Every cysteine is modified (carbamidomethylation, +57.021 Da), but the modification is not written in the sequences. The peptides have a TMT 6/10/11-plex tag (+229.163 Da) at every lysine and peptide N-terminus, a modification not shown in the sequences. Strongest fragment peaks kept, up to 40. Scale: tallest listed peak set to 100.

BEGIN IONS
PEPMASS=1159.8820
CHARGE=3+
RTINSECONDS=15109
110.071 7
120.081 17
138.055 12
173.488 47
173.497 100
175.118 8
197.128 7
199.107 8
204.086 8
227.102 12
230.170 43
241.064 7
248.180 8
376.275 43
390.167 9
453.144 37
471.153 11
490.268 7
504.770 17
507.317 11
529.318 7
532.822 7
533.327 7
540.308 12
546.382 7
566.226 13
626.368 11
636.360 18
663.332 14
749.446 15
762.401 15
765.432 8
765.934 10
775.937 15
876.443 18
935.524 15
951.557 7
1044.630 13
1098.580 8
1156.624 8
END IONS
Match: NSMTVNWEEPEYDGGSPVTGYWLEMK, 0.90
PTMs: only the fixed ones
Share of listed intensity explained: 32%
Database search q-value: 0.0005
Observed mass: 3476.624 Da
Peak assignments: 230.170 is whole tag; 376.275 is y1; 876.443 is b6; 636.360 is y3; 749.446 is y4; 935.524 is y5; 762.401 is b5; 663.332 is b4; 507.317 is y2; 390.167 is internal-PEY; 1098.580 is y6

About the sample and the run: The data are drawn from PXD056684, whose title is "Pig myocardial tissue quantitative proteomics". Sample origin: Sus scrofa domesticus. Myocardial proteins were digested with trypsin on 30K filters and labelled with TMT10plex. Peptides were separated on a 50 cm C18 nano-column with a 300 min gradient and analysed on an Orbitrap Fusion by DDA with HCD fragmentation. The sample: strain: Large White; material: myocardial tissue. The proteins were cleaved with trypsin. MS/MS on Orbitrap Fusion, fragmentation by HCD.